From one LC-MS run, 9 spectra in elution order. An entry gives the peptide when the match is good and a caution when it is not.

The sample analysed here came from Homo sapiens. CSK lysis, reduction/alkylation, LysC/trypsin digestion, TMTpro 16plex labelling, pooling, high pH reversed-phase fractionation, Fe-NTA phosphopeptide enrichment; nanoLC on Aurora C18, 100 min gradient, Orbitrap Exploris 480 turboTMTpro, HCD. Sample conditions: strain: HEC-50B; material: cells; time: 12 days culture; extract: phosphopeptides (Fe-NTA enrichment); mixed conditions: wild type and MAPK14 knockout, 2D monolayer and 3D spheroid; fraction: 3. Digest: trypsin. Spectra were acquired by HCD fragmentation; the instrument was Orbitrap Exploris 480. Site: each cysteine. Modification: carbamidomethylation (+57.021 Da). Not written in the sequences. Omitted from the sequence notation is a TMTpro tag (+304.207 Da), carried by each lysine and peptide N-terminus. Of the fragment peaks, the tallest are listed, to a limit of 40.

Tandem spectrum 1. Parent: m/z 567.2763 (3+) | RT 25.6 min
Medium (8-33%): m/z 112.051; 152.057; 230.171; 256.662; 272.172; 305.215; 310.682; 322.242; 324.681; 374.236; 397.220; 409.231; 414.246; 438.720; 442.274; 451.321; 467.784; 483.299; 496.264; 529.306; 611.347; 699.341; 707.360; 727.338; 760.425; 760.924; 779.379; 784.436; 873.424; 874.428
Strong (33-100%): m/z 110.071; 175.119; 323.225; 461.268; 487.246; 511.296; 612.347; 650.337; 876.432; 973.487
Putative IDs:
#1 SS[Phospho]PAPPEGPSHPR 55%
#2 S[Phospho]SPAPPEGPSHPR 45%
Localization is not certain.
Precursor neutral mass: 1698.807 Da
Peak annotations (first sequence): 110.071 [H immonium] | 175.119 [y1+] | 272.172 [y2+] | 305.215 [tag ion] | 409.231 [y3+] | 438.720 [y8++] | 461.268 [b2-H3PO4+] | 487.246 [y9++] | 496.264 [y4+] | 650.337 [y6+] | 699.341 [a4+] | 727.338 [b4+] | 779.379 [y7+] | 876.432 [y8+] | 973.487 [y9+]

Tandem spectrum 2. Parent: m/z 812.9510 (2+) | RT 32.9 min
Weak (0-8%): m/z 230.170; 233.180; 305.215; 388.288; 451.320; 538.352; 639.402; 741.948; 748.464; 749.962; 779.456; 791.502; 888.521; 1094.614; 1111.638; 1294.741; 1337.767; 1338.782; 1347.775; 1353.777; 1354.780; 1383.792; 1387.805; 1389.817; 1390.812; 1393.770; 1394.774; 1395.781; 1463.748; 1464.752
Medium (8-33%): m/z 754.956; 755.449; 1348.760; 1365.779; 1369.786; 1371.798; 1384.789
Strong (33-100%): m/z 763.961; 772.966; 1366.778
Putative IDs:
#1 SSLRAS[Phospho]TSK 75%
Precursor neutral mass: 1623.887 Da
Peak annotations: 305.215 [tag ion] | 451.320 [y1+] | 538.352 [y2+] | 639.402 [y3+] | 748.464 [b4+] | 763.961 [parent-H3PO4++] | 779.456 [y5-H3PO4+] | 888.521 [b6-H3PO4+]

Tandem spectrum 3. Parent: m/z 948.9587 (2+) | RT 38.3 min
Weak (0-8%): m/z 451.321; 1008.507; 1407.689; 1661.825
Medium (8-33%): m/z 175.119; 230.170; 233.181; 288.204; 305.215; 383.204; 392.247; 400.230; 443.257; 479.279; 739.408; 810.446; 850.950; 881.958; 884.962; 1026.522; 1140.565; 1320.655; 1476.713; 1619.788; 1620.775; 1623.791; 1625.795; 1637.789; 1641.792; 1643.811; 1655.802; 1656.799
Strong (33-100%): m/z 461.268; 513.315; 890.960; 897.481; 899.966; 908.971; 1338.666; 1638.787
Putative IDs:
#1 SS[Phospho]PTNESAPELPQR 95%
Matched intensity: 52%
Backbone bonds with an ion: 10 of 13
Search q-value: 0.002
Precursor neutral mass: 1895.903 Da
Peak annotations: 175.119 [y1+] | 305.215 [tag ion] | 383.204 [y3-NH3+] | 392.247 [b1+] | 400.230 [y3+] | 461.268 [b2-H3PO4+] | 513.315 [y4+] | 739.408 [y6+] | 810.446 [y7+] | 897.481 [y8+] | 899.966 [parent-H3PO4++] | 1008.507 [y9-H2O+] | 1026.522 [y9+] | 1140.565 [y10+] | 1320.655 [y12-H2O+] | 1338.666 [y12+] | 1407.689 [y13-H3PO4+]

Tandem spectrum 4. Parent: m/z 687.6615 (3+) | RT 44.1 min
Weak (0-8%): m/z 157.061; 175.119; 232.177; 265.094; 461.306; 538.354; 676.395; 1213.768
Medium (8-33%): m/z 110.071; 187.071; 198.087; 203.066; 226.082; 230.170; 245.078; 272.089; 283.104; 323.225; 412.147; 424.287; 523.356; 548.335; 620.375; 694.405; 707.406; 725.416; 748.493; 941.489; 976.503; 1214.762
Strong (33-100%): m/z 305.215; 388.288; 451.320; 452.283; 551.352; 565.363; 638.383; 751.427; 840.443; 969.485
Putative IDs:
#1 FVSSDESS[Phospho]SGENK 50%
#2 FVSSDESSS[Phospho]GENK 30%
#3 FVSSDES[Phospho]SSGENK 20%
Localization is not certain.
Precursor neutral mass: 2059.963 Da
Peak annotations (first sequence): 187.071 [internal GE] | 203.066 [internal SD] | 245.078 [internal DE] | 305.215 [tag ion] | 424.287 [a1+] | 451.320 [y1+] | 452.283 [b1+] | 523.356 [a2+] | 548.335 [y2-NH3+] | 551.352 [b2+] | 565.363 [y2+] | 620.375 [b3-H2O+] | 638.383 [b3+] | 676.395 [y3-H2O+] | 694.405 [y3+] | 707.406 [b4-H2O+] | 725.416 [b4+] | 751.427 [y4+] | 840.443 [b5+] | 941.489 [a6+] | 969.485 [b6+]

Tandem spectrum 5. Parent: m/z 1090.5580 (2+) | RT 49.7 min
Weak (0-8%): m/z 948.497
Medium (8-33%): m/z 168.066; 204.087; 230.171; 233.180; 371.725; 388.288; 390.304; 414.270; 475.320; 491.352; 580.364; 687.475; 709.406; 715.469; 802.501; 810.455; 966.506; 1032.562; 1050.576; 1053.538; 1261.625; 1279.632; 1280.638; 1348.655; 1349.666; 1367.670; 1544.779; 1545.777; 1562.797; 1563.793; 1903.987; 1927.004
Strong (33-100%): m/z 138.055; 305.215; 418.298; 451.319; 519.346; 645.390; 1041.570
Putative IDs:
#1 LTPVSPESSS[Phospho]TEEK with an M+1 precursor 50%
#2 LTPVSPESS[Phospho]STEEK with an M+1 precursor 35%
#3 LTPVSPES[Phospho]SSTEEK with an M+1 precursor 15%
Localization is not certain.
Precursor neutral mass: 2179.101 Da (M+1 peak)
Peak annotations (first sequence): 305.215 [tag ion] | 390.304 [a1+] | 418.298 [b1+] | 451.319 [y1+] | 491.352 [a2+] | 519.346 [b2+] | 580.364 [y2+] | 687.475 [a4+] | 709.406 [y3+] | 715.469 [b4+] | 802.501 [b5+] | 810.455 [y4+] | 966.506 [y6-H3PO4+] | 1053.538 [y7-H3PO4+] | 1279.632 [y9-H3PO4+] | 1280.638 [y9-H3PO4+ isotope] | 1562.797 [y12-H3PO4+] | 1563.793 [y12-H3PO4+ isotope]

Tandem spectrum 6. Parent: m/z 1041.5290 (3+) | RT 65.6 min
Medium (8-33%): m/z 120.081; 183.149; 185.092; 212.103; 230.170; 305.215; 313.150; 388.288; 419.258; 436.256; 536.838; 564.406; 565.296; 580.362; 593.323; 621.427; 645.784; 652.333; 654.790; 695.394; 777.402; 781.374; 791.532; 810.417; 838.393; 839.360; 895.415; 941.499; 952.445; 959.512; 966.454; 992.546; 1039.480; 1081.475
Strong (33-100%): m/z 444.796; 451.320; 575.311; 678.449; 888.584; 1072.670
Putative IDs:
#1 NSSPSIS[Phospho]PNTSFTSDGSPSPLGGIK 45%
#2 NSS[Phospho]PSISPNTSFTSDGSPSPLGGIK 35%
#3 NSSPS[Phospho]ISPNTSFTSDGSPSPLGGIK 10%
#4 NS[Phospho]SPSISPNTSFTSDGSPSPLGGIK 5%
Localization is not certain.
Precursor neutral mass: 3121.565 Da
Peak annotations (first sequence): 120.081 [F immonium] | 185.092 [internal SP] | 212.103 [internal PN] | 305.215 [tag ion] | 313.150 [internal PNT] | 419.258 [b1+] | 444.796 [y6++] | 451.320 [y1+] | 536.838 [y8++] | 564.406 [y2+] | 575.311 [b3-H2O+] | 593.323 [b3+] | 621.427 [y3+] | 678.449 [y4+] | 777.402 [b5+] | 791.532 [y5+] | 888.584 [y6+] | 959.512 [b7-H3PO4+] | 1039.480 [b7-H2O+] | 1072.670 [y8+]

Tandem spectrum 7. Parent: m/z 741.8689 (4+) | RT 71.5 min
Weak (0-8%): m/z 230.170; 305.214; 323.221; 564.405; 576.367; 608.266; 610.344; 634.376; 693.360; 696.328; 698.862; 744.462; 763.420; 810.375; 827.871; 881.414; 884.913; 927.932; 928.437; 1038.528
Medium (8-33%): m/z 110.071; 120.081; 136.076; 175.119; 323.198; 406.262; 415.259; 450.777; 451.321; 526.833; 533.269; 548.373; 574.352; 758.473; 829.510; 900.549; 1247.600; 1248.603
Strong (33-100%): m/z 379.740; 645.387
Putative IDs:
#1 TGVGY[Phospho]PQ[Deamidated]LSAVMECADAAHGLK 45%
#2 TGVGY[Phospho]PQLSAVMECADAAHGLK with an M+1 precursor 25%
#3 TGVGYPQLS[Phospho]AVMECADAAHGLK with an M+1 precursor 10%
Precursor neutral mass: 2963.446 Da
Peak annotations (first sequence): 110.071 [H immonium] | 136.076 [Y immonium] | 379.740 [y4++] | 406.262 [b1+] | 415.259 [y5++] | 450.777 [y6++] | 451.321 [y1+] | 564.405 [y2+] | 758.473 [y4+] | 829.510 [y5+] | 900.549 [y6+]

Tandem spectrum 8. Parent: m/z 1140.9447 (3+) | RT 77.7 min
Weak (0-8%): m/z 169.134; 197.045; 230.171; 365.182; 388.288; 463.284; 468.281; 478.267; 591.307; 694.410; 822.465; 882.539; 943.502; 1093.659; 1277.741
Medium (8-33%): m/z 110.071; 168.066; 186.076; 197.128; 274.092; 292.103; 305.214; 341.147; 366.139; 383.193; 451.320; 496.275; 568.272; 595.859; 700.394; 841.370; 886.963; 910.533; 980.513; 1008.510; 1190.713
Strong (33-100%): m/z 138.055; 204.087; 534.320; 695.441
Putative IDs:
#1 SAAPS[Phospho]PIPGADNLSADPVVSPPTSIPFK 90%
Matched intensity: 56%
Backbone bonds with an ion: 8 of 27
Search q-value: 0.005
Precursor neutral mass: 3419.812 Da
Peak annotations: 169.134 [internal PV-CO] | 197.128 [internal PV] | 305.214 [tag ion] | 341.147 [internal PGAD] | 383.193 [internal ADPV] | 451.320 [y1+] | 463.284 [b2+] | 496.275 [internal PPTSI] | 534.320 [b3+] | 568.272 [internal PGADNL] | 595.859 [y8++] | 695.441 [y3+] | 700.394 [b5-H3PO4+] | 910.533 [b7-H3PO4+] | 980.513 [a7+] | 1008.510 [b7+] | 1093.659 [y7+] | 1190.713 [y8+] | 1277.741 [y9+]

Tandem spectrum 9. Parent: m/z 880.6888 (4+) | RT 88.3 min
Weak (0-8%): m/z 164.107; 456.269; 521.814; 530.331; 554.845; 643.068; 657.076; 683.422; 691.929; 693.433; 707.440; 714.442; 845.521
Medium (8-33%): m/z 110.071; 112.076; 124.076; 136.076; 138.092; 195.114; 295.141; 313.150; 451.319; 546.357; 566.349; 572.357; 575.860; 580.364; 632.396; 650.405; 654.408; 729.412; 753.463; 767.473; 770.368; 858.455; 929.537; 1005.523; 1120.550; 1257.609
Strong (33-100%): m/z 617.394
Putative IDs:
#1 AGIAPSQILS[Phospho]VESYFSDIHDFEYDK 30%
#2 AGIAPSQILSVES[Phospho]YFSDIHDFEYDK 25%
#3 AGIAPSQILSVESYFS[Phospho]DIHDFEYDK 25%
#4 AGIAPSQILSVESY[Phospho]FSDIHDFEYDK 5%
Localization is not certain.
Precursor neutral mass: 3518.726 Da
Peak annotations (first sequence): 110.071 [H immonium] | 136.076 [Y immonium] | 295.141 [internal PSQ-H2O] | 313.150 [internal PSQ] | 451.319 [y1+] | 546.357 [b3+] | 566.349 [y2+] | 617.394 [b4+] | 714.442 [b5+] | 729.412 [y3+] | 858.455 [y4+] | 929.537 [b7+] | 1005.523 [y5+] | 1120.550 [y6+] | 1257.609 [y7+]